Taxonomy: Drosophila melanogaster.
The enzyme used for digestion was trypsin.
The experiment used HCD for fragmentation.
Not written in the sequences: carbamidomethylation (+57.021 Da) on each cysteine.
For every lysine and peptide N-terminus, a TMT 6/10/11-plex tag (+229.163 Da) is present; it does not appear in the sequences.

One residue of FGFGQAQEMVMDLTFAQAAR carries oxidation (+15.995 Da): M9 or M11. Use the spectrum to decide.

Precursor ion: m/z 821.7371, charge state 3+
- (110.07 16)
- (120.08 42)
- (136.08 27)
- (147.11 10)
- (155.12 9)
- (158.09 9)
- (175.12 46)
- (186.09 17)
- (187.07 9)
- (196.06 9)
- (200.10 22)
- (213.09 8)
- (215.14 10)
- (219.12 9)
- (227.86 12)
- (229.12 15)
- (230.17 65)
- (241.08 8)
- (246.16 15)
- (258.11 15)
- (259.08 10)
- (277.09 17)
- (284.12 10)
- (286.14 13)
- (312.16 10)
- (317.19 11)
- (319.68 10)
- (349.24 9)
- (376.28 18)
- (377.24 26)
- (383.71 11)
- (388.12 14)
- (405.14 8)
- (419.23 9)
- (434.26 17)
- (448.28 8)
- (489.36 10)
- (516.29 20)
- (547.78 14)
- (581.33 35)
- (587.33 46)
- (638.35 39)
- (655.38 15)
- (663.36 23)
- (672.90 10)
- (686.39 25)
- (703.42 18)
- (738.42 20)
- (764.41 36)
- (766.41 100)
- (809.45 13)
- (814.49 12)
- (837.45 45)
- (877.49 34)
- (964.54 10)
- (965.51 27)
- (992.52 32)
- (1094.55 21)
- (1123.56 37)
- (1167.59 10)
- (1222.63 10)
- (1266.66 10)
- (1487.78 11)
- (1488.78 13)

The observation of y10 at 1123.56 and y11 at 1222.63 is consistent with M9 and inconsistent with M11. Site assignment: M9 (FGFGQAQEM[Oxidation]VMDLTFAQAAR).

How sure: near certain
Peak identities: 120.08 immonium F, 158.09 y1-NH3, 175.12 y1, 186.09 int. GQ, 200.10 int. QA, 215.14 int. LT, 229.12 int. DL, 230.17 whole tag, 246.16 y2, 258.11 int. QE, 259.08 int. EM[Oxidation]-H2O, 277.09 int. EM[Oxidation], 317.19 y3, 349.24 a1, 377.24 b1, 405.14 int. QEM[Oxidation], 434.26 b2, 516.29 y5, 581.33 b3, 638.35 b4, 663.36 y6, 738.42 a5, 764.41 y7, 766.41 b5, 809.45 a6, 837.45 b6, 877.49 y8, 965.51 b7, 992.52 y9, 1094.55 b8, 1123.56 y10, 1222.63 y11